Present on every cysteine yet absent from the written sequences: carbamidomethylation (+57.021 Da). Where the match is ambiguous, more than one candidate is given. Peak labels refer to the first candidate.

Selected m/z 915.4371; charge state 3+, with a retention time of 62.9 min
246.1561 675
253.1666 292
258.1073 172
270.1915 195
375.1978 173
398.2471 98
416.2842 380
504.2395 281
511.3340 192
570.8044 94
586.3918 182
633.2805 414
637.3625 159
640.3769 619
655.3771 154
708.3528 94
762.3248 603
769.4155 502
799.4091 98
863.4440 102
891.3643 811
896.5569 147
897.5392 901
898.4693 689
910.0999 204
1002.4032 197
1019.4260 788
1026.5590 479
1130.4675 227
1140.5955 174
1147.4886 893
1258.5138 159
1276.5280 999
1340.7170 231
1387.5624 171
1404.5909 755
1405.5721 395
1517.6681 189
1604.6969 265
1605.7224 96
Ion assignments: 246.1561 y2 +AR | 375.1978 y3 +E | 504.2395 y4 +E | 633.2805 y5 +E | 762.3248 y6 +E | 891.3643 y7 +E | 1019.4260 y8 +Q | 1147.4886 y9 +Q | 1276.5280 y10 +E | 1404.5909 y11 +Q | 1517.6681 y12 +L | 1604.6969 y13 +S | 270.1915 b2 +IR | 398.2471 b3 +Q | 511.3340 b4 +L | 640.3769 b5 +E | 769.4155 b6 +E | 898.4693 b7 +E | 1026.5590 b8 +K | 1140.5955 b9 +N | 570.8044 b9^2+ | 1340.7170 b11 +SL | 799.4091 b13^2+ +QE | 863.4440 b14^2+ +Q | 1002.4032 y8-NH3 | 1130.4675 y9-NH3 | 1258.5138 y10-H2O | 1387.5624 y11-NH3 | 253.1666 b2-NH3 | 258.1073 internal QE
Peptide candidates:
1. IRQLEEEKNSLQEQQEEEEEAR 99%
Formula: C111H182N34O47
Calculated monoisotopic mass: 2743.2897 Da
Error: -0.1 ppm
Protein match: Myosin-10 (Myh10, Q61879)
Position in protein: 1338-1359
Organism: Mus musculus
Residues the ladder does not order: I1-R2, A21-R22

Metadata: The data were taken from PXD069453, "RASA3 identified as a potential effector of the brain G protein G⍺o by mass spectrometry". Taxon: Mus musculus. Sample details: material: whole brain lysate immunoprecipitate; treatment: anti-Gαo IP, GTPγS; dose: 100 µM nucleotide; extract: gel plug in-gel tryptic digest. Digestion enzyme: trypsin. The spectra come from Q Exactive Plus, and fragmentation was by HCD.